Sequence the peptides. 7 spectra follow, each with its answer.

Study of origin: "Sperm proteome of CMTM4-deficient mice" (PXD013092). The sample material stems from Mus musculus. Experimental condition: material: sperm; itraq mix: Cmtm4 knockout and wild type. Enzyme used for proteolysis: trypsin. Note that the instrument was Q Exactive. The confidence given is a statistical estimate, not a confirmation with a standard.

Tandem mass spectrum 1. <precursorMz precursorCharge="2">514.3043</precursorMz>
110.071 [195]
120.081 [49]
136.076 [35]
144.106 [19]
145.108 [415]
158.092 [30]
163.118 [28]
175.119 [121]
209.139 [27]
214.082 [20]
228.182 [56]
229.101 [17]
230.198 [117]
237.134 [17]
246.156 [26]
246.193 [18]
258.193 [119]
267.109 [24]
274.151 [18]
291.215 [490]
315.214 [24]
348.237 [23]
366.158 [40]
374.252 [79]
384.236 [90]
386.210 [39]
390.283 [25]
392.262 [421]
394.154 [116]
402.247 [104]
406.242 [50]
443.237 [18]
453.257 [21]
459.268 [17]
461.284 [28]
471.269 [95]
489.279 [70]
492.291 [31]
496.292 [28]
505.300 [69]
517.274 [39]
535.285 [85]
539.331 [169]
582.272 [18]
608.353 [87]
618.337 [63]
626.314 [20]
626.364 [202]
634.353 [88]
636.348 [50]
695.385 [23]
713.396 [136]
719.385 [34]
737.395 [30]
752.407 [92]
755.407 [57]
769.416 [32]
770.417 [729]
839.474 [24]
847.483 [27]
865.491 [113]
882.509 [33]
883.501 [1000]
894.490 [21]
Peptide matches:
1. [iTRAQ4plex]-LGSSFTK[iTRAQ4plex] - near certain
Intensity explained: 59%
Precursor neutral mass: 1026.594 Da
Labelled peaks:
110.071 [195] none
120.081 [49] immonium F
136.076 [35] none
144.106 [19] none
145.108 [415] whole tag
158.092 [30] none
163.118 [28] none
175.119 [121] none
209.139 [27] none
214.082 [20] none
228.182 [56] none
229.101 [17] none
230.198 [117] a1
237.134 [17] none
246.156 [26] none
246.193 [18] none
258.193 [119] b1
267.109 [24] none
274.151 [18] none
291.215 [490] y1
315.214 [24] b2
348.237 [23] none
366.158 [40] none
374.252 [79] a3
384.236 [90] b3-H2O
386.210 [39] none
390.283 [25] none
392.262 [421] y2
394.154 [116] none
402.247 [104] b3
406.242 [50] none
443.237 [18] none
453.257 [21] none
459.268 [17] none
461.284 [28] a4
471.269 [95] b4-H2O
489.279 [70] b4
492.291 [31] none
496.292 [28] none
505.300 [69] precursor-H2O++
517.274 [39] none
535.285 [85] none
539.331 [169] y3
582.272 [18] none
608.353 [87] y4-H2O
618.337 [63] b5-H2O
626.314 [20] none
626.364 [202] y4
634.353 [88] none
636.348 [50] b5
695.385 [23] y5-H2O
713.396 [136] y5
719.385 [34] b6-H2O
737.395 [30] b6
752.407 [92] y6-H2O
755.407 [57] none
769.416 [32] none
770.417 [729] y6
839.474 [24] none
847.483 [27] none
865.491 [113] none
882.509 [33] none
883.501 [1000] none
894.490 [21] none

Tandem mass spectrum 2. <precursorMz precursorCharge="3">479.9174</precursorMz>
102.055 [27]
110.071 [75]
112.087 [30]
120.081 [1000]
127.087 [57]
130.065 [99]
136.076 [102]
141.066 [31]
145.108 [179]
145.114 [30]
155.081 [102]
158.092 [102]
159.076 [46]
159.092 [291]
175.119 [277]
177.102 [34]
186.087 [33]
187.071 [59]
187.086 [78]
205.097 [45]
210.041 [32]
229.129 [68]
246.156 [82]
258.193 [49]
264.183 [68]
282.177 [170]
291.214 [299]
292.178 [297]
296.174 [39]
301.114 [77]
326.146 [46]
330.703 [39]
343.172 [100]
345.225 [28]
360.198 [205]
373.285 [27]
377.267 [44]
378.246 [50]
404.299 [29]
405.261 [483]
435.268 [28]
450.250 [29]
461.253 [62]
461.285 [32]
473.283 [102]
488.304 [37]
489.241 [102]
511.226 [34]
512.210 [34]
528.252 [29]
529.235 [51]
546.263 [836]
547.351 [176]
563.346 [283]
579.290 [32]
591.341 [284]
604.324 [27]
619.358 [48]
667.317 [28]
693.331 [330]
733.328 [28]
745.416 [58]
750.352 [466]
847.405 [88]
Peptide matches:
1. [iTRAQ4plex]-FLWPGFGENAR - near certain
Intensity explained: 77%
Precursor neutral mass: 1436.730 Da
Labelled peaks:
102.055 [27] immonium E
110.071 [75] none
112.087 [30] immonium R-NH3
120.081 [1000] immonium F
127.087 [57] internal PG-CO
130.065 [99] none
136.076 [102] none
141.066 [31] none
145.108 [179] whole tag
145.114 [30] none
155.081 [102] internal PG
158.092 [102] y1-NH3
159.076 [46] internal GE-CO
159.092 [291] immonium W
175.119 [277] y1
177.102 [34] internal GF-CO
186.087 [33] internal NA
187.071 [59] internal GE
187.086 [78] none
205.097 [45] internal GF
210.041 [32] none
229.129 [68] y2-NH3
246.156 [82] y2
258.193 [49] none
264.183 [68] a1
282.177 [170] none
291.214 [299] none
292.178 [297] b1
296.174 [39] none
301.114 [77] internal GEN
326.146 [46] none
330.703 [39] none
343.172 [100] y3-NH3
345.225 [28] none
360.198 [205] y3
373.285 [27] none
377.267 [44] a2
378.246 [50] none
404.299 [29] none
405.261 [483] b2
435.268 [28] none
450.250 [29] none
461.253 [62] none
461.285 [32] none
473.283 [102] none
488.304 [37] none
489.241 [102] y4
511.226 [34] none
512.210 [34] none
528.252 [29] y5-H2O
529.235 [51] y5-NH3
546.263 [836] y5
547.351 [176] none
563.346 [283] a3
579.290 [32] none
591.341 [284] b3
604.324 [27] none
619.358 [48] none
667.317 [28] none
693.331 [330] y6
733.328 [28] y7-NH3
745.416 [58] b5
750.352 [466] y7
847.405 [88] y8

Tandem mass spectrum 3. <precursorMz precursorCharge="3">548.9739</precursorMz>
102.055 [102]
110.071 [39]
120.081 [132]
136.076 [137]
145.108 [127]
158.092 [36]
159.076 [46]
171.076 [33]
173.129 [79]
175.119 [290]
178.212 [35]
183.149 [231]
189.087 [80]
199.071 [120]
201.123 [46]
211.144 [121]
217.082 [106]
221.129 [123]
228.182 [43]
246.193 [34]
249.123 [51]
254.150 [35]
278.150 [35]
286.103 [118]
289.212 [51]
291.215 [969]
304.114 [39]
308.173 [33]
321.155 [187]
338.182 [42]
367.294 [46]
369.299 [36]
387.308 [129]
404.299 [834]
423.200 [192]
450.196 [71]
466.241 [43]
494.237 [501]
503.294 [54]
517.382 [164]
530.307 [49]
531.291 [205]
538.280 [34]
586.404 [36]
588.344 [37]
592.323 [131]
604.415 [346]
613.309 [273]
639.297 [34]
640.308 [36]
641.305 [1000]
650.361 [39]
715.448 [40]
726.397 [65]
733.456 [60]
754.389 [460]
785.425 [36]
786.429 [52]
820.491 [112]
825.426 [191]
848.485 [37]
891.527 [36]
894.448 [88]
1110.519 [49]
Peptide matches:
1. [iTRAQ4plex]-YDAFLASESLIK[iTRAQ4plex] - near certain
Intensity explained: 73%
Precursor neutral mass: 1643.900 Da
Labelled peaks:
102.055 [102] immonium E
110.071 [39] none
120.081 [132] immonium F
136.076 [137] immonium Y
145.108 [127] whole tag
158.092 [36] none
159.076 [46] internal AS
171.076 [33] none
173.129 [79] internal SL-CO
175.119 [290] none
178.212 [35] none
183.149 [231] none
189.087 [80] internal SE-CO
199.071 [120] internal SE-H2O
201.123 [46] internal SL
211.144 [121] none
217.082 [106] internal SE
221.129 [123] none
228.182 [43] none
246.193 [34] none
249.123 [51] none
254.150 [35] none
278.150 [35] none
286.103 [118] internal SES-H2O
289.212 [51] none
291.215 [969] y1
304.114 [39] internal SES
308.173 [33] b1
321.155 [187] none
338.182 [42] none
367.294 [46] none
369.299 [36] none
387.308 [129] none
404.299 [834] y2
423.200 [192] b2
450.196 [71] none
466.241 [43] a3
494.237 [501] b3
503.294 [54] none
517.382 [164] y3
530.307 [49] none
531.291 [205] none
538.280 [34] none
586.404 [36] y4-H2O
588.344 [37] none
592.323 [131] none
604.415 [346] y4
613.309 [273] a4
639.297 [34] none
640.308 [36] none
641.305 [1000] b4
650.361 [39] none
715.448 [40] y5-H2O
726.397 [65] a5
733.456 [60] y5
754.389 [460] b5
785.425 [36] none
786.429 [52] none
820.491 [112] y6
825.426 [191] b6
848.485 [37] none
891.527 [36] y7
894.448 [88] b7-H2O
1110.519 [49] b9-H2O

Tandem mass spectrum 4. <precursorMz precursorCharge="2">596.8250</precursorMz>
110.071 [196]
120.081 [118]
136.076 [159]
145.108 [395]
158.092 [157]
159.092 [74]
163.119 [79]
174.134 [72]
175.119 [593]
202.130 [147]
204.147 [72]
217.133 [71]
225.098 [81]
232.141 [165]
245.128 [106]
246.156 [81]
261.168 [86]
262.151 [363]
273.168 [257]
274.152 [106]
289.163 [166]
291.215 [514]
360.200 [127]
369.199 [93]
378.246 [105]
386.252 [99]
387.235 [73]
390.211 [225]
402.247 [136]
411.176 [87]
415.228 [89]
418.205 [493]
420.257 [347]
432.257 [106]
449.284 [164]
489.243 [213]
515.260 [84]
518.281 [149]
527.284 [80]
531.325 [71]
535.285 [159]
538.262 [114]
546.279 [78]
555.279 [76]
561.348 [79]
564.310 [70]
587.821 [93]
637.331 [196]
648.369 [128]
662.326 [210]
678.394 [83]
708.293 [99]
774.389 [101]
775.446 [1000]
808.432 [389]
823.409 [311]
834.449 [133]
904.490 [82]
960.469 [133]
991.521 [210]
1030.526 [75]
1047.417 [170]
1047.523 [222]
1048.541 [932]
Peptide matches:
1. [iTRAQ4plex]-GSEPFVTGVR - near certain
Intensity explained: 38%
Precursor neutral mass: 1191.635 Da
Labelled peaks:
110.071 [196] none
120.081 [118] immonium F
136.076 [159] none
145.108 [395] whole tag
158.092 [157] y1-NH3
159.092 [74] none
163.119 [79] none
174.134 [72] a1
175.119 [593] y1
202.130 [147] b1
204.147 [72] none
217.133 [71] none
225.098 [81] none
232.141 [165] none
245.128 [106] none
246.156 [81] none
261.168 [86] a2
262.151 [363] none
273.168 [257] none
274.152 [106] none
289.163 [166] b2
291.215 [514] none
360.200 [127] none
369.199 [93] none
378.246 [105] none
386.252 [99] none
387.235 [73] none
390.211 [225] a3
402.247 [136] none
411.176 [87] none
415.228 [89] y4-NH3
418.205 [493] b3
420.257 [347] none
432.257 [106] y4
449.284 [164] none
489.243 [213] none
515.260 [84] b4
518.281 [149] none
527.284 [80] none
531.325 [71] y5
535.285 [159] none
538.262 [114] none
546.279 [78] none
555.279 [76] none
561.348 [79] none
564.310 [70] none
587.821 [93] precursor-H2O++
637.331 [196] none
648.369 [128] none
662.326 [210] b5
678.394 [83] y6
708.293 [99] none
774.389 [101] none
775.446 [1000] y7
808.432 [389] none
823.409 [311] none
834.449 [133] none
904.490 [82] y8
960.469 [133] none
991.521 [210] y9
1030.526 [75] none
1047.417 [170] none
1047.523 [222] none
1048.541 [932] none

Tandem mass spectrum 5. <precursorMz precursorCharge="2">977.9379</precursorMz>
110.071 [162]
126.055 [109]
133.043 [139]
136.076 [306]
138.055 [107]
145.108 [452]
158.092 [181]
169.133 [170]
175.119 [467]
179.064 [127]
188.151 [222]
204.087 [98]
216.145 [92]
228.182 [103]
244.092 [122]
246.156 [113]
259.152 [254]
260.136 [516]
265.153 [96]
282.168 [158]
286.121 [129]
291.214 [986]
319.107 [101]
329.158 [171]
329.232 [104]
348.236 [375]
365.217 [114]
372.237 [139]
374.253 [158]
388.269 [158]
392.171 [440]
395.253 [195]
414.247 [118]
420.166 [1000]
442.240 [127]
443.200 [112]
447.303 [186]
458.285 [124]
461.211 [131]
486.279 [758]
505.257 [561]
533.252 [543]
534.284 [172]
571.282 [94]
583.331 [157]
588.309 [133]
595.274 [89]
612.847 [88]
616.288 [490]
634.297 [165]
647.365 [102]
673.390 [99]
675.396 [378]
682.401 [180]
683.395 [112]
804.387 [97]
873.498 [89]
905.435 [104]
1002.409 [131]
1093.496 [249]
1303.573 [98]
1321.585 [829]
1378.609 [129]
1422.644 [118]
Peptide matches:
1. [iTRAQ4plex]-DC[Carbamidomethyl]LTPMGMTSENVAER - near certain
Intensity explained: 47%
Precursor neutral mass: 1953.861 Da
Labelled peaks:
110.071 [162] none
126.055 [109] none
133.043 [139] immonium C(cam)
136.076 [306] none
138.055 [107] none
145.108 [452] whole tag
158.092 [181] y1-NH3
169.133 [170] none
175.119 [467] y1
179.064 [127] none
188.151 [222] none
204.087 [98] none
216.145 [92] none
228.182 [103] none
244.092 [122] internal EN
246.156 [113] none
259.152 [254] none
260.136 [516] b1
265.153 [96] none
282.168 [158] none
286.121 [129] internal PMG
291.214 [986] none
319.107 [101] none
329.158 [171] none
329.232 [104] none
348.236 [375] none
365.217 [114] none
372.237 [139] none
374.253 [158] none
388.269 [158] none
392.171 [440] a2
395.253 [195] none
414.247 [118] none
420.166 [1000] b2
442.240 [127] none
443.200 [112] none
447.303 [186] none
458.285 [124] none
461.211 [131] none
486.279 [758] none
505.257 [561] a3
533.252 [543] b3
534.284 [172] none
571.282 [94] y5-NH3
583.331 [157] none
588.309 [133] y5
595.274 [89] none
612.847 [88] none
616.288 [490] b4-H2O
634.297 [165] b4
647.365 [102] none
673.390 [99] none
675.396 [378] none
682.401 [180] none
683.395 [112] none
804.387 [97] y7
873.498 [89] none
905.435 [104] y8
1002.409 [131] none
1093.496 [249] y10
1303.573 [98] y12-H2O
1321.585 [829] y12
1378.609 [129] none
1422.644 [118] y13

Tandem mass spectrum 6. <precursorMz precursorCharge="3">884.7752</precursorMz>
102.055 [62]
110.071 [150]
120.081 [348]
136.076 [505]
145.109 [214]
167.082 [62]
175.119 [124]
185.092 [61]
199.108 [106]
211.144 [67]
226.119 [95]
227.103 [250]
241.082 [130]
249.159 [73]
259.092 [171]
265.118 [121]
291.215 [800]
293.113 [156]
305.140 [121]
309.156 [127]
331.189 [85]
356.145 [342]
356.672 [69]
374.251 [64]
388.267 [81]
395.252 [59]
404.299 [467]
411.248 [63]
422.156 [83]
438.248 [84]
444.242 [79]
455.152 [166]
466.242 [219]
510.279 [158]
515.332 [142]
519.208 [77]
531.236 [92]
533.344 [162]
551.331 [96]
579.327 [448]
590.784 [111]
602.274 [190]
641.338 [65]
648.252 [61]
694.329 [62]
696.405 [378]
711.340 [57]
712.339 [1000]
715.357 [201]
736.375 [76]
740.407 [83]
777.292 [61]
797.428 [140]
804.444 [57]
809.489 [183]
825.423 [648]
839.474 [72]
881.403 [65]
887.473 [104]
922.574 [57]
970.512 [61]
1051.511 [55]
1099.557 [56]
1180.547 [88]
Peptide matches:
1. [iTRAQ4plex]-IHDSDIPEEYEEELLYEIK[iTRAQ4plex] - near certain
Intensity explained: 67%
Precursor neutral mass: 2651.304 Da
Labelled peaks:
102.055 [62] immonium E
110.071 [150] immonium H
120.081 [348] none
136.076 [505] immonium Y
145.109 [214] whole tag
167.082 [62] none
175.119 [124] none
185.092 [61] none
199.108 [106] internal PE-CO
211.144 [67] internal IP
226.119 [95] none
227.103 [250] internal PE
241.082 [130] internal EE-H2O
249.159 [73] none
259.092 [171] internal EE
265.118 [121] internal EY-CO
291.215 [800] y1
293.113 [156] internal EY
305.140 [121] none
309.156 [127] none
331.189 [85] none
356.145 [342] internal PEE
356.672 [69] b5++
374.251 [64] none
388.267 [81] none
395.252 [59] b2
404.299 [467] y2
411.248 [63] none
422.156 [83] internal EEY
438.248 [84] none
444.242 [79] none
455.152 [166] internal HDSD
466.242 [219] none
510.279 [158] b3
515.332 [142] y3-H2O
519.208 [77] internal PEEY
531.236 [92] none
533.344 [162] y3
551.331 [96] none
579.327 [448] none
590.784 [111] b9++
602.274 [190] none
641.338 [65] none
648.252 [61] internal PEEYE
694.329 [62] b5-H2O
696.405 [378] y4
711.340 [57] none
712.339 [1000] b5
715.357 [201] none
736.375 [76] none
740.407 [83] none
777.292 [61] internal PEEYEE
797.428 [140] a6
804.444 [57] none
809.489 [183] y5
825.423 [648] b6
839.474 [72] none
881.403 [65] none
887.473 [104] none
922.574 [57] y6
970.512 [61] none
1051.511 [55] b8
1099.557 [56] none
1180.547 [88] none

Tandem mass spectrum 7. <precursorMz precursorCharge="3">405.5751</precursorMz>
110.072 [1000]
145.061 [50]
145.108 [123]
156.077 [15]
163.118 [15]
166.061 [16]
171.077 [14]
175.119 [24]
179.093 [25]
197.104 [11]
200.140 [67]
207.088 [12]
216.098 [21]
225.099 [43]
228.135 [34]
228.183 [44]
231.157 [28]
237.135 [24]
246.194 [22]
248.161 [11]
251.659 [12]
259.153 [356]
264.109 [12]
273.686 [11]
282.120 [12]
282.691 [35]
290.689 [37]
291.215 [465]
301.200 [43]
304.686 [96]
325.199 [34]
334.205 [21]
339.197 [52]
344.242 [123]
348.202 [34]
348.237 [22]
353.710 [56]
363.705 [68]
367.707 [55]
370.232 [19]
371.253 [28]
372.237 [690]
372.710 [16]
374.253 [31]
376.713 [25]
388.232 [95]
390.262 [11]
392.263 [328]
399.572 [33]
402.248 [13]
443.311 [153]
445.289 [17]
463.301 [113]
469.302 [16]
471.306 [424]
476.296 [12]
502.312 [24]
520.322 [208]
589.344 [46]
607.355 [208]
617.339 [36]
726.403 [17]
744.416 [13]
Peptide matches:
1. [iTRAQ4plex]-NLVHSGATK[iTRAQ4plex] - near certain
Intensity explained: 86%
Precursor neutral mass: 1213.703 Da
Labelled peaks:
110.072 [1000] immonium H
145.061 [50] internal SG
145.108 [123] whole tag
156.077 [15] none
163.118 [15] none
166.061 [16] none
171.077 [14] none
175.119 [24] none
179.093 [25] none
197.104 [11] internal HS-CO
200.140 [67] none
207.088 [12] internal HS-H2O
216.098 [21] internal SGA
225.099 [43] internal HS
228.135 [34] none
228.183 [44] none
231.157 [28] a1
237.135 [24] internal VH
246.194 [22] none
248.161 [11] none
251.659 [12] y4-H2O++
259.153 [356] b1
264.109 [12] internal HSG-H2O
273.686 [11] none
282.120 [12] internal HSG
282.691 [35] none
290.689 [37] none
291.215 [465] y1
301.200 [43] none
304.686 [96] b4++
325.199 [34] none
334.205 [21] none
339.197 [52] b5-H2O++
344.242 [123] a2
348.202 [34] b5++
348.237 [22] none
353.710 [56] none
363.705 [68] y6-H2O++
367.707 [55] b6-H2O++
370.232 [19] none
371.253 [28] none
372.237 [690] b2
372.710 [16] y6++
374.253 [31] y2-H2O
376.713 [25] b6++
388.232 [95] none
390.262 [11] none
392.263 [328] y2
399.572 [33] precursor-H2O+++
402.248 [13] none
443.311 [153] a3
445.289 [17] y3-H2O
463.301 [113] y3
469.302 [16] none
471.306 [424] b3
476.296 [12] none
502.312 [24] y4-H2O
520.322 [208] y4
589.344 [46] y5-H2O
607.355 [208] y5
617.339 [36] none
726.403 [17] y6-H2O
744.416 [13] y6